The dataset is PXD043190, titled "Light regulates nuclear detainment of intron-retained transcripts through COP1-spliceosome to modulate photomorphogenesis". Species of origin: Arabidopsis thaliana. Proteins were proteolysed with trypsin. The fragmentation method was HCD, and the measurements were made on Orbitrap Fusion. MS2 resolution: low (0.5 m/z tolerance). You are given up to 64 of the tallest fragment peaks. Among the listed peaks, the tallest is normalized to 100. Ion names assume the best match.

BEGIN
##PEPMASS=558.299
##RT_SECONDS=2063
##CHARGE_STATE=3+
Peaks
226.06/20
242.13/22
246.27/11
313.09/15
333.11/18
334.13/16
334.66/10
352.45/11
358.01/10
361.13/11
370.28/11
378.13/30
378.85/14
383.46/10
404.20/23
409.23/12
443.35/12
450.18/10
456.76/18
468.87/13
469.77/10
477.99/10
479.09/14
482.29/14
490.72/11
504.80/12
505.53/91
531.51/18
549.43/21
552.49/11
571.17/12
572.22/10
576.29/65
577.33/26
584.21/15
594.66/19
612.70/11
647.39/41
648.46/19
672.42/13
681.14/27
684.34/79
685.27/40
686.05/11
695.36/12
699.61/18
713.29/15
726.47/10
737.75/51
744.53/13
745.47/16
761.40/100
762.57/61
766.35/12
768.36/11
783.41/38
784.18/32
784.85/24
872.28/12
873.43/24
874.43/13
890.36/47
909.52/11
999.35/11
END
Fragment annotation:
* 246.27 = y2 +VK
* 333.11 = y3 +S
* 404.20 = y4 +A
* 576.29 = y6 +AT
* 647.39 = y7 +A
* 761.40 = y8 +N
* 890.36 = y9 +E
* 681.14 = y13(2+)
* 737.75 = y14(2+) +L
* 313.09 = b3 +AQL
* 684.34 = b6 +KEN
* 783.41 = b7 +V
* 456.76 = b8(2+) +E
* 549.43 = b10(2+) +NA
* 873.43 = y9-17
* 766.35 = b7-17
* 577.33 = y6 isotope
* 648.46 = y7 isotope
* 685.27 = b6 isotope
* 762.57 = y8 isotope
* 874.43 = y9-17 isotope
Proposed peptide: AQLKENVENAATASVK [99%]
Mods: none
Chemical formula: C70H121N21O26
Monoisotopic mass: 1671.8792 Da
Explained intensity: 52%
Precursor neutral mass: 1671.875 Da
Order not shown by the fragments: A1-Q2, K4-N6, A11-T12, V15-K16